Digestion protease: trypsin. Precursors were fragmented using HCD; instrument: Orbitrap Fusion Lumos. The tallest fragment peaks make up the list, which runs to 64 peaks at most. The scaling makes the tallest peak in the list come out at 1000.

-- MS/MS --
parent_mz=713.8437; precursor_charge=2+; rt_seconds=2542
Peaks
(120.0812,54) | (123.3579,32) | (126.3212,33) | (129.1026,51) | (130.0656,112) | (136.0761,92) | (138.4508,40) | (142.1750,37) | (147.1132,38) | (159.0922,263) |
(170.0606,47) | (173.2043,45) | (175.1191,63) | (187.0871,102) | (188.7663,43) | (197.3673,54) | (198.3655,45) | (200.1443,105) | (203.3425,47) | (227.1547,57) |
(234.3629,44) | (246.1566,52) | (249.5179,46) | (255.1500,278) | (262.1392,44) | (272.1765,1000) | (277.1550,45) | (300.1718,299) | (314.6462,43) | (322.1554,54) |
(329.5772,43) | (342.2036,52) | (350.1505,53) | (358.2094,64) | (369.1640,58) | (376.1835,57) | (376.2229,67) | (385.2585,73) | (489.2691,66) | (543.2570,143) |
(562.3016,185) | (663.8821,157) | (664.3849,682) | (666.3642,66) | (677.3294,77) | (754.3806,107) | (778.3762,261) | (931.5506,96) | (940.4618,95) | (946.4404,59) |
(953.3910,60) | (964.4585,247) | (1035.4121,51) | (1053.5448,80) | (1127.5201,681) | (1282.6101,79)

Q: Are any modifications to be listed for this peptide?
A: No reportable modification.

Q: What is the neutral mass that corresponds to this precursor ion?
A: The value is 1425.673 Da, the product of (m/z − 1.00728) and 2.

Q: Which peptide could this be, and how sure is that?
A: WIYWTDWQTK [firm]

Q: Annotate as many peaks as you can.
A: 129.1026 = y_1-H2O; 136.0761 = Imm-Y; 147.1132 = y_1; 159.0922 = Imm-W; 272.1765 = a_2; 277.1550 = IY internal; 300.1718 = b_2; 322.1554 = YW-CO internal; 350.1505 = YW internal; 358.2094 = y_3-H2O; 376.2229 = y_3; 562.3016 = y_4; 677.3294 = y_5; 778.3762 = y_6; 946.4404 = y_7-H2O; 964.4585 = y_7; 1127.5201 = y_8